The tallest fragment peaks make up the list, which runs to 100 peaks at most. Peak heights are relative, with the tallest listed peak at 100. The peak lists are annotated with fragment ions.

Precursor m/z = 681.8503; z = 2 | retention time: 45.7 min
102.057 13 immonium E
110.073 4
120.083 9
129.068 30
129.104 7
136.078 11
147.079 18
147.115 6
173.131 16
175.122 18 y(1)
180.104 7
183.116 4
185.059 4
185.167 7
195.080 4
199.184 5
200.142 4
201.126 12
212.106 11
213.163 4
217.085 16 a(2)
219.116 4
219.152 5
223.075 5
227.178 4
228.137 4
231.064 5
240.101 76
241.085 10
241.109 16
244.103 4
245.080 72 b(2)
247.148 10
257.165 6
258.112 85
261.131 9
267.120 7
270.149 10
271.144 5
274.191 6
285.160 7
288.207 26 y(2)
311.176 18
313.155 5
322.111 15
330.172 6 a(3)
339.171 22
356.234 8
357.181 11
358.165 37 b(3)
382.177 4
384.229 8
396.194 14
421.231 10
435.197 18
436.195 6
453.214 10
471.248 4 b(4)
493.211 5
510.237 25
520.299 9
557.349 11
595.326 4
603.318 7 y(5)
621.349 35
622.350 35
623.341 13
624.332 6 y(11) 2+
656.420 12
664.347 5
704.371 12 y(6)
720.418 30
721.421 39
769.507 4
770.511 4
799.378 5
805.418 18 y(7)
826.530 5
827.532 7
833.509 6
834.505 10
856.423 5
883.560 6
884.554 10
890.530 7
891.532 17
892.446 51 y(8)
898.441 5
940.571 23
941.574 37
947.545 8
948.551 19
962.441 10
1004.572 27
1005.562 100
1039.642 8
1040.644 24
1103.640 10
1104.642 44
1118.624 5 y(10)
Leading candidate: DEILSTTAEDIR, probability 99%
Modifications: none | Share of listed intensity explained: 19% | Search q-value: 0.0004 | Neutral mass: 1361.686 Da
Likely interfering peptide: EQVGGGLVTVM(+15.99)VR, charge 2, m/z 680.88; its peaks: b(2) at 258.112, y(2) at 274.191, b(3) at 357.181, y(3) at 421.231, y(4) at 520.299, y(5) at 621.349, y(6) at 720.418, y(7) at 833.509, y(8) at 890.530, y(9) at 947.545, y(10) at 1004.572, y(11) at 1103.640

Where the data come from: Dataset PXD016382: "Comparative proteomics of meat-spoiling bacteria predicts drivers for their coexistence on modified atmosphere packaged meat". Conditions of this sample: material: bacterial cells; medium: meat simulation medium; time: exponential growth phase. Digestion: trypsin. Fragment spectra were generated by HCD and measured on Q Exactive HF-X.